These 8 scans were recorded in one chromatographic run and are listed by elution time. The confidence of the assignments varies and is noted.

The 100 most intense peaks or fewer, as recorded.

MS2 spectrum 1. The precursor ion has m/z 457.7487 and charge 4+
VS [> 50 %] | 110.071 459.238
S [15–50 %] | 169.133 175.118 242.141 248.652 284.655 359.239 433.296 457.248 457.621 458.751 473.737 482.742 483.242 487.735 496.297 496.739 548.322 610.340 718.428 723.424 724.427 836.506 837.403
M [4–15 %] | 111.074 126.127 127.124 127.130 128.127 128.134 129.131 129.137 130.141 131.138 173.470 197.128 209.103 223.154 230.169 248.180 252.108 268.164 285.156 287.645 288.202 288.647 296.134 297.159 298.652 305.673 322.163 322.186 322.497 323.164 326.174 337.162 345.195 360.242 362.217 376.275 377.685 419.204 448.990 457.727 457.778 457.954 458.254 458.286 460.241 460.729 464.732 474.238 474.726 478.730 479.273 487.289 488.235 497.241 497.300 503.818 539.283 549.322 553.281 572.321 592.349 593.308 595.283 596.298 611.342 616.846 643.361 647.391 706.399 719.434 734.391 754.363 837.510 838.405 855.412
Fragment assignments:
mz,ion
175.118,y1 +R
288.202,y2 +L
359.239,y3 +A
496.297,y4 +H
248.652,y4++
610.340,y5 +N
305.673,y5++
723.424,y6 +L
362.217,y6++
836.506,y7 +I
487.289,y8++ +H
616.846,y11++ +TGT
345.195,b1 +[TMT6plex]-N[Deamidated]
596.298,b3 +NH
298.652,b3++
754.363,b5 +TG
377.685,b5++
855.412,b6 +T
496.739,b7++ +H
553.281,b8++ +I
479.273,y4-NH3
593.308,y5-NH3
297.159,y5-NH3++
706.399,y6-NH3
837.403,b6-H2O
419.204,b6-H2O++
487.735,b7-H2O++
209.103,internal HA
252.108,internal NH
296.134,internal HTG
322.186,internal HAL
110.071,imm. H
230.169,cleaved tag
126.127,reporter ion
127.124,reporter ion
127.130,reporter ion
128.127,reporter ion
128.134,reporter ion
129.131,reporter ion
129.137,reporter ion
130.141,reporter ion
131.138,reporter ion
111.074,imm. H isotope
360.242,y3 isotope
488.235,b7-H2O++ isotope
497.241,b7++ isotope
497.300,y4 isotope
611.342,y5 isotope
724.427,y6 isotope
837.510,y7 isotope
838.405,b6-H2O isotope
Peptide matches:
* [TMT6plex]-N[Deamidated]NHTGTHILNHALR 80%
* [TMT6plex]-NN[Deamidated]HTGTHILNHALR 20%
These differ only in where the modification sits.
From protein: Alanine--tRNA ligase (ALA1, G0SF58)

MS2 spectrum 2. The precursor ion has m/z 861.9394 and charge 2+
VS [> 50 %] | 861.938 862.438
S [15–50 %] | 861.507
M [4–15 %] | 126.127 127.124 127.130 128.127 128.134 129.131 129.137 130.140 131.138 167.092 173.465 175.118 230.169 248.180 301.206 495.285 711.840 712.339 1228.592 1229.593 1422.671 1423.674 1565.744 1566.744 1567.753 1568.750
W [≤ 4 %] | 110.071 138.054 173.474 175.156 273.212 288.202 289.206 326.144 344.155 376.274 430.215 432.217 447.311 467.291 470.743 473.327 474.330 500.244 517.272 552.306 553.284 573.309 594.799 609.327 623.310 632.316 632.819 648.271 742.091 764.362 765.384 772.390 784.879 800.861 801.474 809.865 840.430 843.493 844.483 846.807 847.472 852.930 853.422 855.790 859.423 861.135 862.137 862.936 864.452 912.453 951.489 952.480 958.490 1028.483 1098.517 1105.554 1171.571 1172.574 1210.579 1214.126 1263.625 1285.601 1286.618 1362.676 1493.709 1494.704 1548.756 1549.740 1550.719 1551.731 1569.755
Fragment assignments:
mz,ion
175.118,y1 +R
517.272,y5
765.384,y7 +FT
864.452,y8 +V
951.489,y9 +S
1171.571,y11 +GY
1228.592,y12 +G
1422.671,y13 +H[Carbamidomethyl]
711.840,y13++
301.206,b1 +[TMT6plex]-A
495.285,b2 +H[Carbamidomethyl]
552.306,b3 +G
609.327,b4 +G
772.390,b5 +Y
859.423,b6 +S
958.490,b7 +V
1105.554,b8 +F
553.284,b8++
1263.625,b10 +TG
632.316,b10++
1548.756,b13 +VGE
344.155,y3-NH3
500.244,y5-NH3
1210.579,y12-H2O
470.743,b7-H2O++
594.799,b9-H2O++
623.310,b10-H2O++
273.212,a1
467.291,a2
852.930,precursor-H2O++
861.938,precursor++
110.071,imm. H
230.169,cleaved tag
126.127,reporter ion
127.124,reporter ion
127.130,reporter ion
128.127,reporter ion
128.134,reporter ion
129.131,reporter ion
129.137,reporter ion
130.140,reporter ion
131.138,reporter ion
632.819,b10++ isotope
712.339,y13++ isotope
862.438,precursor++ isotope
862.936,precursor++ 2nd isotope
1172.574,y11 isotope
1229.593,y12 isotope
1423.674,y13 isotope
Peptide matches:
* [TMT6plex]-AH[Carbamidomethyl]GGYSVFTGVGER 90%
From protein: ATP synthase subunit beta (CTHT_0006240, G0RYC9)

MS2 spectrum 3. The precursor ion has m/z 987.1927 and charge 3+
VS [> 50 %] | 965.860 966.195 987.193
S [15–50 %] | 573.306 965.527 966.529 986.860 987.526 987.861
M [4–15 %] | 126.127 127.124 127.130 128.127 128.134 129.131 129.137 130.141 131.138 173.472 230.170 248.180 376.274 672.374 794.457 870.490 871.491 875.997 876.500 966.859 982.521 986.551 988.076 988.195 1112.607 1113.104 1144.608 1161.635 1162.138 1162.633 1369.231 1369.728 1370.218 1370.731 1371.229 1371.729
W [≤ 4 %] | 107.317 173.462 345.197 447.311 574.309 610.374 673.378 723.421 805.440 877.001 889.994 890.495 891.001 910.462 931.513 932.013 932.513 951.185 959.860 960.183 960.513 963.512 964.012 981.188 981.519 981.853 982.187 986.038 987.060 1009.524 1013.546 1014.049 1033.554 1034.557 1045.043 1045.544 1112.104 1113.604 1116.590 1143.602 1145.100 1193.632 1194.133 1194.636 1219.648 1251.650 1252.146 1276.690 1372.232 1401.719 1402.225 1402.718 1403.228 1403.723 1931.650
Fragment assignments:
mz,ion
376.274,y1 +K[TMT6plex]
447.311,y2 +A
610.374,y3 +Y
870.490,y5 +PY
1033.554,y6 +Y
1193.632,y19++
345.197,b1 +[TMT6plex]-D
573.306,b3 +LD
672.374,b4 +V
889.994,b15++
963.512,b16++ +M[Oxidation]
1045.043,b17++ +Y
1116.590,y7-CH4SO
1161.635,y19-CH4SO++
965.527,precursor-CH4SO+++
986.860,precursor+++
230.170,cleaved tag
126.127,reporter ion
127.124,reporter ion
127.130,reporter ion
128.127,reporter ion
128.134,reporter ion
129.131,reporter ion
129.137,reporter ion
130.141,reporter ion
131.138,reporter ion
574.309,b3 isotope
673.378,b4 isotope
871.491,y5 isotope
890.495,b15++ isotope
891.001,b15++ 2nd isotope
964.012,b16++ isotope
965.860,precursor-CH4SO+++ isotope
966.195,precursor-CH4SO+++ 2nd isotope
966.529,precursor-CH4SO+++ 3rd isotope
987.193,precursor+++ isotope
987.526,precursor+++ 2nd isotope
987.861,precursor+++ 3rd isotope
1034.557,y6 isotope
1045.544,b17++ isotope
1162.138,y19-CH4SO++ isotope
1162.633,y19-CH4SO++ 2nd isotope
1194.133,y19++ isotope
1194.636,y19++ 2nd isotope
Peptide matches:
* [TMT6plex]-DLDVPVAVRPTSEAVM[Oxidation]YPYYAK[TMT6plex] via the M+1 peak 99%
From protein: proline--tRNA ligase (CTHT_0036140, G0S7A3)

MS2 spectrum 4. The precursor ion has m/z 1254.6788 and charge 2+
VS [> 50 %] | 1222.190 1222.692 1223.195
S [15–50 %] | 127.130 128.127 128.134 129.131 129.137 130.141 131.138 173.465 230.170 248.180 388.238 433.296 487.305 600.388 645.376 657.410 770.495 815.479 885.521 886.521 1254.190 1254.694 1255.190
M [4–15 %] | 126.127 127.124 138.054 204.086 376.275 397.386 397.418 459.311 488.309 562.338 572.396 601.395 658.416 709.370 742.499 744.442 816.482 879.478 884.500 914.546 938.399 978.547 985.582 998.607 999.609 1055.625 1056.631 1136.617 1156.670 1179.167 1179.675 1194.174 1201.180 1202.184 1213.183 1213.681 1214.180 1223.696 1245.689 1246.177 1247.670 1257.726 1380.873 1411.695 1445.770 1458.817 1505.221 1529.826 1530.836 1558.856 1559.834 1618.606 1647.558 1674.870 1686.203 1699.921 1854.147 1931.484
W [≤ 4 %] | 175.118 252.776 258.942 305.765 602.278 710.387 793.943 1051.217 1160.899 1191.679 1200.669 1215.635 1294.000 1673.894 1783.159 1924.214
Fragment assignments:
mz,ion
376.275,y1 +K[TMT6plex]
433.296,y2 +G
562.338,y3 +E
709.370,y4 +M[Oxidation]
879.478,y6 +AV
978.547,y7 +V
1136.617,y9 +SA
388.238,b2 +[TMT6plex]-GT
487.305,b3 +V
600.388,b4 +I
657.410,b5 +G
770.495,b6 +I
885.521,b7 +D
998.607,b8 +L
1055.625,b9 +G
1156.670,b10 +T
1257.726,b11 +T
1529.826,b14 +NSA
645.376,y4-CH4SO
744.442,y5-CH4SO
815.479,y6-CH4SO
914.546,y7-CH4SO
985.582,y8-CH4SO
1445.770,y13-CH4SO
1558.856,y14-CH4SO
1673.894,y15-CH4SO
459.311,a3
572.396,a4
742.499,a6
1222.190,precursor-CH4SO++
1254.190,precursor++
230.170,cleaved tag
126.127,reporter ion
127.124,reporter ion
127.130,reporter ion
128.127,reporter ion
128.134,reporter ion
129.131,reporter ion
129.137,reporter ion
130.141,reporter ion
131.138,reporter ion
488.309,b3 isotope
601.395,b4 isotope
658.416,b5 isotope
816.482,y6-CH4SO isotope
886.521,b7 isotope
999.609,b8 isotope
1056.631,b9 isotope
1222.692,precursor-CH4SO++ isotope
1223.195,precursor-CH4SO++ 2nd isotope
1223.696,precursor-CH4SO++ 3rd isotope
1254.694,precursor++ isotope
1255.190,precursor++ 2nd isotope
1530.836,b14 isotope
Peptide matches:
* [TMT6plex]-GTVIGIDLGTTNSAVAVM[Oxidation]EGK[TMT6plex] via the M+1 peak 60%
* [TMT6plex]-GTVIGIDLGTTN[Deamidated]SAVAVM[Oxidation]EGK[TMT6plex] 30%
The 1 Da shift has two readings: isotope or deamidation.
From protein: Iron-sulfur cluster biogenesis chaperone, mitochondrial (CTHT_0033740, G0S5V3)

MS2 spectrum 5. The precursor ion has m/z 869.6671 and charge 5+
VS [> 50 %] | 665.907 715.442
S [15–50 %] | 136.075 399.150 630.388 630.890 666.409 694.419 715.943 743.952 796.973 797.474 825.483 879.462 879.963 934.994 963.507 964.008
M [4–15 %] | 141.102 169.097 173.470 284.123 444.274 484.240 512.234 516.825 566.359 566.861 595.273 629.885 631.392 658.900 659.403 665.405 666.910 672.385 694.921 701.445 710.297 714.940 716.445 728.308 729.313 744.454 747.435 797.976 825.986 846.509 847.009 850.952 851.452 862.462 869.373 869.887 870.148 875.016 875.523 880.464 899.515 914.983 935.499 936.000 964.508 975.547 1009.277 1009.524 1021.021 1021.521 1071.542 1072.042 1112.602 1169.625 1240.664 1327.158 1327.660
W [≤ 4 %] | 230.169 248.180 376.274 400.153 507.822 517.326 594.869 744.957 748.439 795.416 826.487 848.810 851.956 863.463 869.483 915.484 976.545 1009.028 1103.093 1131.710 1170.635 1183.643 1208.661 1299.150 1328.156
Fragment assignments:
mz,ion
747.435,y7
862.462,y8 +D
975.547,y9 +L
1169.625,y10 +H[Carbamidomethyl]
1240.664,y11 +A
795.416,y14++ +TTF
879.462,y16++ +PA
914.983,y17++ +A
963.507,y18++ +P
1021.021,y19++ +D
1071.542,y20++ +T
1327.158,y25++
516.825,b6++
1131.710,b7 +V
566.359,b7++
630.388,b8++ +Q
665.907,b9++ +A
715.442,b10++ +V
796.973,b11++ +Y
846.509,b12++ +V
507.822,b6-H2O++
141.102,internal PA-CO
169.097,internal PA
284.123,internal PAD
399.150,internal PADD
512.234,internal PADDL
136.075,imm. Y
230.169,cleaved tag
400.153,internal PADD isotope
517.326,b6++ isotope
566.861,b7++ isotope
630.890,b8++ isotope
631.392,b8++ 2nd isotope
666.409,b9++ isotope
666.910,b9++ 2nd isotope
715.943,b10++ isotope
716.445,b10++ 2nd isotope
748.439,y7 isotope
797.474,b11++ isotope
797.976,b11++ 2nd isotope
847.009,b12++ isotope
863.463,y8 isotope
879.963,y16++ isotope
880.464,y16++ 2nd isotope
915.484,y17++ isotope
964.008,y18++ isotope
964.508,y18++ 2nd isotope
976.545,y9 isotope
1021.521,y19++ isotope
1072.042,y20++ isotope
1170.635,y10 isotope
1327.660,y25++ isotope
1328.156,y25++ 2nd isotope
Peptide matches:
* [TMT6plex]-K[TMT6plex]GSITSVQAVYVPADDLTDPAPATTFAH[Carbamidomethyl]LDATTVLSR 90%
From protein: ATP synthase subunit beta (CTHT_0006240, G0RYC9)

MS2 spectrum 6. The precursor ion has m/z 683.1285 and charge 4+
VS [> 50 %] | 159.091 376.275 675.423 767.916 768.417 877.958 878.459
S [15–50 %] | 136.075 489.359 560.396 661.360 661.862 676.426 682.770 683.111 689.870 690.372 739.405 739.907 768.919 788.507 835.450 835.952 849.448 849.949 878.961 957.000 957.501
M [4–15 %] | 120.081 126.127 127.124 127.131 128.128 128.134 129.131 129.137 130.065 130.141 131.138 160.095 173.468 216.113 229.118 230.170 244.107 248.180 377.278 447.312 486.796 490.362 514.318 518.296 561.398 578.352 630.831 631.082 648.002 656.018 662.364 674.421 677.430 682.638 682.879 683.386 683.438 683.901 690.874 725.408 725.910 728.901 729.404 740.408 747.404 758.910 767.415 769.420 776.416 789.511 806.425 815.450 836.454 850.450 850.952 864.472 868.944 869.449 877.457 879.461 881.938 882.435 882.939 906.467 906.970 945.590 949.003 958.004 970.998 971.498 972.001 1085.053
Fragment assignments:
mz,ion
376.275,y1 +K[TMT6plex]
489.359,y2 +L
560.396,y3 +A
675.423,y4 +D
788.507,y5 +I
486.796,b4++
661.360,b7++ +FSD
689.870,b8++ +G
739.405,b9++ +V
767.916,b10++ +G
849.448,b11++ +Y
877.958,b12++ +G
970.998,b13++ +W
1085.053,b15++ +ID
758.910,b10-H2O++
682.879,precursor++++
216.113,internal GW-CO
229.118,internal ID
244.107,internal GW
120.081,imm. F
136.075,imm. Y
159.091,imm. W
230.170,cleaved tag
126.127,reporter ion
127.124,reporter ion
127.131,reporter ion
128.128,reporter ion
128.134,reporter ion
129.131,reporter ion
129.137,reporter ion
130.141,reporter ion
131.138,reporter ion
160.095,imm. W isotope
377.278,y1 isotope
490.362,y2 isotope
561.398,y3 isotope
661.862,b7++ isotope
662.364,b7++ 2nd isotope
676.426,y4 isotope
677.430,y4 2nd isotope
690.372,b8++ isotope
690.874,b8++ 2nd isotope
739.907,b9++ isotope
740.408,b9++ 2nd isotope
768.417,b10++ isotope
768.919,b10++ 2nd isotope
769.420,b10++ 3rd isotope
789.511,y5 isotope
849.949,b11++ isotope
850.450,b11++ 2nd isotope
850.952,b11++ 3rd isotope
878.459,b12++ isotope
878.961,b12++ 2nd isotope
879.461,b12++ 3rd isotope
971.498,b13++ isotope
972.001,b13++ 2nd isotope
Peptide matches:
* [TMT6plex]-QK[TMT6plex]EQFSDGVGYGWIDALK[TMT6plex] via the M+1 peak 99%
From protein: asparagine synthase (glutamine-hydrolyzing) (CTHT_0063130, G0SEB2)

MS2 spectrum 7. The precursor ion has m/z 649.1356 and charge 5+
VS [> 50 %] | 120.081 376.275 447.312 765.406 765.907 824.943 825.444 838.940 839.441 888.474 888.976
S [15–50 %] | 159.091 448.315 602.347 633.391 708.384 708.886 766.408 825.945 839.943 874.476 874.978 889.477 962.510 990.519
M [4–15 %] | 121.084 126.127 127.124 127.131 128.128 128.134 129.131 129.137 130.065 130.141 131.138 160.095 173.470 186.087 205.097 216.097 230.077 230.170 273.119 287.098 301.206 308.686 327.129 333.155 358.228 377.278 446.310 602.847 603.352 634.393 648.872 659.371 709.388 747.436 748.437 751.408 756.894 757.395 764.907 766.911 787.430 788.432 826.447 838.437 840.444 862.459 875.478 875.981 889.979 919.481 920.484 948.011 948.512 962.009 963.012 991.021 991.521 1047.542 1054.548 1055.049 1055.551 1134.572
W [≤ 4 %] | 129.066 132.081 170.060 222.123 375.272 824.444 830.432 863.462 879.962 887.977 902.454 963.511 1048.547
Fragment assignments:
mz,ion
376.275,y1 +K[TMT6plex]
447.312,y2 +A
633.391,y3 +W
747.436,y4 +N
862.459,y5 +N[Deamidated]
919.481,y6 +G
990.519,y7 +A
1047.542,y8 +G
1134.572,y9 +S
301.206,b1 +[TMT6plex]-A
358.228,b2 +G
602.347,b4 +PF
659.371,b5 +G
787.430,b6 +Q
708.384,b11++
765.406,b12++ +N
838.940,b13++ +F
888.474,b14++ +V
962.009,b15++ +F
1054.548,b17++ +GQ
308.686,y3-NH3++
902.454,y6-NH3
756.894,b12-NH3++
830.432,b13-NH3++
879.962,b14-NH3++
129.066,internal GA
186.087,internal GQ
205.097,internal FG
216.097,internal QS
230.077,internal DN
273.119,internal GQS
287.098,internal GN[Deamidated]N
327.129,internal PDN
333.155,internal FGQ
120.081,imm. F
159.091,imm. W
230.170,cleaved tag
126.127,reporter ion
127.124,reporter ion
127.131,reporter ion
128.128,reporter ion
128.134,reporter ion
129.131,reporter ion
129.137,reporter ion
130.141,reporter ion
131.138,reporter ion
121.084,imm. F isotope
160.095,imm. W isotope
377.278,y1 isotope
448.315,y2 isotope
603.352,b4 isotope
634.393,y3 isotope
708.886,b11++ isotope
709.388,b11++ 2nd isotope
748.437,y4 isotope
757.395,b12-NH3++ isotope
765.907,b12++ isotope
766.408,b12++ 2nd isotope
766.911,b12++ 3rd isotope
788.432,b6 isotope
839.441,b13++ isotope
839.943,b13++ 2nd isotope
840.444,b13++ 3rd isotope
863.462,y5 isotope
888.976,b14++ isotope
889.477,b14++ 2nd isotope
889.979,b14++ 3rd isotope
920.484,y6 isotope
962.510,b15++ isotope
963.012,b15++ 2nd isotope
963.511,b15++ 3rd isotope
991.521,y7 isotope
1048.547,y8 isotope
1055.049,b17++ isotope
1055.551,b17++ 2nd isotope
Peptide matches:
* [TMT6plex]-AGPFGQLFRPDNFVFGQSGAGN[Deamidated]NWAK[TMT6plex] 95%
* [TMT6plex]-AGPFGQLFRPDNFVFGQSGAGNN[Deamidated]WAK[TMT6plex] 5%
These differ only in where the modification sits.
From protein: Tubulin beta chain (CTHT_0041050, G0SA54)

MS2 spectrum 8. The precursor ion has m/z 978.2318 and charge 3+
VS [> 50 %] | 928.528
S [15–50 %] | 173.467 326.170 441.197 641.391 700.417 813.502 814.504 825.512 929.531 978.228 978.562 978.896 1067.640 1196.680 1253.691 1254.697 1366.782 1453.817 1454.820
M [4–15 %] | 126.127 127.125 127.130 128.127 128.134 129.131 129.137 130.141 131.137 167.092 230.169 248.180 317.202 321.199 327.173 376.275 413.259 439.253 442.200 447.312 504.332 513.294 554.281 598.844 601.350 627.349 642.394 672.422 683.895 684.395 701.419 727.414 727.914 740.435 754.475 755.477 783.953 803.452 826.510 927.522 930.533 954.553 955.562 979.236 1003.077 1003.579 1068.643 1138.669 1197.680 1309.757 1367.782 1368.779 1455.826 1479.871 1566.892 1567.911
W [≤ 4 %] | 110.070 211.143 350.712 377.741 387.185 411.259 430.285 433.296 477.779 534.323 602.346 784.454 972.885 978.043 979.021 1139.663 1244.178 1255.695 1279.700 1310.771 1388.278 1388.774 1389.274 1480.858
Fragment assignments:
mz,ion
376.275,y1 +K[TMT6plex]
447.312,y2 +A
641.391,y3 +H[Carbamidomethyl]
321.199,y3++
754.475,y4 +L
377.741,y4++
825.512,y5 +A
413.259,y5++
954.553,y6 +E
477.779,y6++
1067.640,y7 +L
534.323,y7++
1196.680,y8 +E
598.844,y8++
1309.757,y9 +I
683.895,y10++ +G
1453.817,y11 +S
727.414,y11++
783.953,y12++ +I
1003.077,y16++
317.202,b1 +[TMT6plex]-S
430.285,b2 +L
601.350,b4 +GN
700.417,b5 +V
813.502,b6 +I
928.528,b7 +D
1138.669,b9 +PL
1253.691,b10 +D
1366.782,b11 +I
1479.871,b12 +I
1566.892,b13 +S
672.422,a5
978.228,precursor+++
211.143,internal PL
326.170,internal IDP
387.185,internal SGIE
439.253,internal IDPL
441.197,internal DPLD
110.070,imm. H
230.169,cleaved tag
126.127,reporter ion
127.125,reporter ion
127.130,reporter ion
128.127,reporter ion
128.134,reporter ion
129.131,reporter ion
129.137,reporter ion
130.141,reporter ion
131.137,reporter ion
327.173,internal IDP isotope
442.200,internal DPLD isotope
642.394,y3 isotope
684.395,y10++ isotope
701.419,b5 isotope
727.914,y11++ isotope
755.477,y4 isotope
784.454,y12++ isotope
814.504,b6 isotope
826.510,y5 isotope
929.531,b7 isotope
930.533,b7 2nd isotope
955.562,y6 isotope
978.562,precursor+++ isotope
978.896,precursor+++ 2nd isotope
979.236,precursor+++ 3rd isotope
1003.579,y16++ isotope
1068.643,y7 isotope
1139.663,b9 isotope
1197.680,y8 isotope
1254.697,b10 isotope
1255.695,b10 2nd isotope
1310.771,y9 isotope
1367.782,b11 isotope
1368.779,b11 2nd isotope
1454.820,y11 isotope
1455.826,y11 2nd isotope
Peptide matches:
* [TMT6plex]-SLGNVIDPLDIISGIELEALH[Carbamidomethyl]AK[TMT6plex] 75%
* anything else 25%

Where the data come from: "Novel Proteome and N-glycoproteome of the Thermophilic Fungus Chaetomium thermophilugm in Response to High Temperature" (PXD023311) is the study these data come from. The analysed material came from Thermochaetoides thermophila. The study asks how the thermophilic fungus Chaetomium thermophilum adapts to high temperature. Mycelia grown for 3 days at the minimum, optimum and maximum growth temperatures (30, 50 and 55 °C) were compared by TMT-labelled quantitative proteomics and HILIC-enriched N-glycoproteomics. Conditions of this sample: strain: CGMCC 3.17990; material: mycelium; medium: CCM medium; time: 3 days growth; temperature: 30, 50 and 55 °C mixed in one TMT set; fraction: 9. Digestion of the proteins employed trypsin. Acquisition: HCD on Q Exactive Plus.